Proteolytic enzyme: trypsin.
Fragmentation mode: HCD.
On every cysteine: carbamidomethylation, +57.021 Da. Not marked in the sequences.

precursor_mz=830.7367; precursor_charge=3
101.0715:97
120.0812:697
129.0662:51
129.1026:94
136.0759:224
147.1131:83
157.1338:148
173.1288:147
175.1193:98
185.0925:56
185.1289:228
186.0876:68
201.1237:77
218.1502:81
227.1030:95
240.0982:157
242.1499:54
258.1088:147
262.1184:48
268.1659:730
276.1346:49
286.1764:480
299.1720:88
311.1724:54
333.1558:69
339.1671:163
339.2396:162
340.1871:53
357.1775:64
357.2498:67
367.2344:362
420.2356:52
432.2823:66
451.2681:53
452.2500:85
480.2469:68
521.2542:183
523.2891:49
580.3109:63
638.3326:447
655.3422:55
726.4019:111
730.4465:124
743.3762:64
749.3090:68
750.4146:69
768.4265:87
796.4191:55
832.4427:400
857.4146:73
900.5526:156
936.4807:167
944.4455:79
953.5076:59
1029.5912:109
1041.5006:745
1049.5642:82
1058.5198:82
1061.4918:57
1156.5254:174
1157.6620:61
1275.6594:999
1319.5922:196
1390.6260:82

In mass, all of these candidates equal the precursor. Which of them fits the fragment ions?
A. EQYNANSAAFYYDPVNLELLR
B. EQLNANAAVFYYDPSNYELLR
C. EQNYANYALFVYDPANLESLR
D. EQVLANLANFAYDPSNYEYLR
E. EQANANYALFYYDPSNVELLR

Selected: D, EQVLANLANFAYDPSNYEYLR. The number of matched b and y ions is 2 for A, 3 for B, 2 for C, 16 for D and 2 for E.

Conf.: high
Explained peaks:
175.1193,y1 +R
451.2681,y3 +YL
580.3109,y4 +E
743.3762,y5 +Y
857.4146,y6 +N
944.4455,y7 +S
1041.5006,y8 +P
521.2542,y8²⁺
1156.5254,y9 +D
1319.5922,y10 +Y
1390.6260,y11 +A
258.1088,b2 +EQ
357.1775,b3 +V
655.3422,b6 +LAN
768.4265,b7 +L
953.5076,b9 +AN
1058.5198,y18-H2O²⁺
240.0982,b2-H2O
339.1671,b3-H2O
452.2500,b4-H2O
523.2891,b5-H2O
750.4146,b7-H2O
936.4807,b9-NH3
299.1720,int(LAN)
333.1558,int(ANF)
101.0715,Q immonium
120.0812,F immonium
136.0759,Y immonium